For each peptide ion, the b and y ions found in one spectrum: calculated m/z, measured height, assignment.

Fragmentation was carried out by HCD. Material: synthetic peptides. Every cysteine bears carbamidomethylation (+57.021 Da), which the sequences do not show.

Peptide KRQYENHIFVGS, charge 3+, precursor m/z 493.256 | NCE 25
* 106.050 32 y1
* 163.071 39 y2
* 262.140 7 y3
* 353.188 1 b5++
* 409.208 2 y4
* 410.209 1 b6++
* 478.738 19 b7++
* 522.292 1 y5
* 535.281 46 b8++
* 608.815 90 b9++
* 658.349 100 b10++
* 659.351 15 y6
* 686.860 66 b11++
* 956.470 1 b7

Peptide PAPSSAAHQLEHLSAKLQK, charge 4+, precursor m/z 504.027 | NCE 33
* 147.113 22 y1
* 169.097 59 b2
* 275.171 5 y2
* 388.255 8 y3
* 394.255 4 y7++
* 409.535 5 b12+++
* 447.230 3 b13+++
* 462.785 8 y8++
* 477.940 5 y12+++
* 516.350 2 y4
* 525.298 4 y14+++
* 527.306 4 y9++
* 545.270 3 b11++
* 554.309 8 y15+++
* 580.313 4 b17+++
* 582.288 3 b7
* 583.320 14 y16+++
* 583.848 5 y10++
* 587.388 5 y5
* 613.799 7 b12++
* 615.671 100 y17+++
* 639.350 21 y18+++
* 647.878 6 y11++
* 674.420 26 y6
* 716.407 11 y12++
* 751.926 8 y13++
* 787.504 9 y7
* 830.960 14 y15++
* 874.476 26 y16++
* 924.562 4 y8
* 1089.532 2 b11
* 1166.689 2 y10

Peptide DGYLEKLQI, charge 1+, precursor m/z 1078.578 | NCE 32
* 260.160 10 y2
* 336.119 100 b3
* 373.245 3 y3
* 449.203 42 b4
* 501.340 33 y4
* 578.246 46 b5
* 630.382 13 y5
* 706.341 16 b6
* 743.466 6 y6
* 819.425 95 b7
* 947.483 28 b8
* 963.551 5 y8

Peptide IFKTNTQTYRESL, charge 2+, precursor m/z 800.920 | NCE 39
* 132.102 4 y1
* 219.134 3 y2
* 261.160 9 b2
* 348.177 1 y3
* 389.255 2 b3
* 490.302 9 b4
* 504.278 13 y4
* 556.273 2 y9++
* 667.341 19 y5
* 670.844 8 y11++
* 735.373 2 b12++
* 768.389 29 y6
* 896.447 24 y7
* 997.495 33 y8
* 1111.538 59 y9
* 1212.585 100 y10
* 1340.680 29 y11
* 1487.749 5 y12

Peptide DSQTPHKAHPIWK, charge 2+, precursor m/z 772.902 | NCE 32
* 147.113 12 y1
* 331.125 23 b3
* 333.192 100 y2
* 432.173 23 b4
* 543.329 78 y4
* 557.319 30 y9++
* 606.810 28 b11++
* 699.849 25 b12++
* 715.389 41 y12++
* 751.425 22 y6
* 1002.475 42 b9
* 1113.632 84 y9

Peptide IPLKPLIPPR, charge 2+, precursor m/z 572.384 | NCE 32
* 175.119 28 y1
* 211.144 22 b2
* 324.228 7 b3
* 346.726 3 y6++
* 369.224 10 y3
* 410.774 11 y7++
* 452.323 8 b4
* 482.309 3 y4
* 515.842 22 y9++
* 595.393 3 y5
* 662.460 2 b6
* 692.445 100 y6
* 775.544 2 b7
* 820.540 13 y7
* 933.624 12 y8
* 1030.677 4 y9

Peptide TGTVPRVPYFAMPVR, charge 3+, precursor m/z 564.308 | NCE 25
* 159.076 7 b2
* 175.119 3 y1
* 186.124 1 y3++
* 251.644 1 y4++
* 260.124 9 b3
* 287.163 1 y5++
* 356.211 1 b7++
* 359.193 2 b4
* 360.697 2 y6++
* 371.240 15 y3
* 404.737 2 b8++
* 486.269 1 b9++
* 490.755 2 y8++
* 502.281 10 y4
* 559.803 3 b10++
* 573.318 20 y5
* 595.322 3 b11++
* 618.340 1 y10++
* 666.866 100 y11++
* 711.415 3 b7
* 716.400 18 y12++
* 720.386 10 y6
* 766.924 22 y13++
* 795.435 10 y14++
* 883.449 2 y7
* 971.531 6 b9
* 980.502 1 y8
* 1118.599 1 b10
* 1189.636 2 b11

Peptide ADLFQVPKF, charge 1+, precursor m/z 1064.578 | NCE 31
* 294.181 18 y2
* 300.155 54 b3
* 391.234 100 y3
* 447.224 39 b4
* 490.302 17 y4
* 575.282 37 b5
* 674.351 16 b6
* 878.513 18 y7

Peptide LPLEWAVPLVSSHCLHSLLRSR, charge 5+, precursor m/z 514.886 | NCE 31
* 175.119 5 y1
* 211.144 36 b2
* 426.900 6 y10+++
* 434.759 7 y7++
* 453.271 5 b4
* 455.910 5 y11+++
* 484.921 29 y12+++
* 491.301 4 y8++
* 517.944 59 y13+++
* 555.639 26 y14+++
* 571.317 16 y9++
* 587.990 100 y15+++
* 639.350 8 b5
* 639.846 9 y10++
* 683.362 15 y11++
* 710.387 53 b6
* 726.878 62 y12++
* 776.412 65 y13++
* 809.456 11 b7
* 832.954 19 y14++
* 881.481 4 y15++

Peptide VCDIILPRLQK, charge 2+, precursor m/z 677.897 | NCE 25
* 147.113 9 y1
* 260.106 40 b2
* 275.171 2 y2
* 375.133 63 b3
* 488.217 45 b4
* 490.834 9 y8++
* 544.357 2 y4
* 548.348 6 y9++
* 601.301 32 b5
* 628.363 45 y10++
* 641.409 100 y5
* 714.385 16 b6
* 754.493 66 y6
* 867.577 77 y7
* 980.661 24 y8
* 1095.688 54 y9
* 1208.682 9 b10

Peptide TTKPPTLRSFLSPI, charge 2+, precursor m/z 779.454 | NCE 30
* 203.103 7 b2
* 229.155 40 y2
* 316.187 8 y3
* 331.198 4 b3
* 428.250 3 b4
* 565.832 2 y10++
* 614.358 53 y11++
* 621.864 2 b11++
* 665.380 2 b12++
* 678.406 11 y12++
* 1130.657 28 y10
* 1227.710 100 y11
* 1242.720 5 b11
* 1329.753 10 b12
* 1355.805 3 y12

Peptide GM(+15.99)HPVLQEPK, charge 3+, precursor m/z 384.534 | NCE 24
* 147.113 17 y1
* 244.166 100 y2
* 269.626 7 b5++
* 307.679 7 y5++
* 326.168 10 b6++
* 342.123 21 b3
* 373.208 16 y3
* 390.197 6 b7++
* 405.740 30 y7++
* 439.176 6 b4
* 501.267 74 y4
* 538.244 69 b5
* 547.787 16 y9++
* 614.351 50 y5
* 651.328 19 b6
* 713.419 7 y6
* 810.472 15 y7

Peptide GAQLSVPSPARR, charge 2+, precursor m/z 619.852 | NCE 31
* 129.066 10 b2
* 175.119 38 y1
* 257.124 47 b3
* 342.201 24 y6++
* 370.208 10 b4
* 391.735 4 y7++
* 435.251 9 y8++
* 457.241 18 b5
* 491.793 11 y9++
* 499.310 3 y4
* 555.823 12 y10++
* 556.309 12 b6
* 683.395 100 y6
* 782.463 13 y7
* 869.495 24 y8
* 982.579 11 y9
* 1064.585 20 b11

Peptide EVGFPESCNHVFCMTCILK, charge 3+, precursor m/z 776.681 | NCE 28
* 147.113 8 y1
* 229.118 13 b2
* 260.197 6 y2
* 286.140 16 b3
* 433.208 5 b4
* 533.312 1 y4
* 634.359 15 y5
* 765.400 2 y6
* 835.370 11 y13++
* 899.891 5 y14++
* 925.430 2 y7
* 948.417 100 y15++
* 1021.951 5 y16++
* 1050.462 19 y17++
* 1072.499 9 y8
* 1171.567 2 y9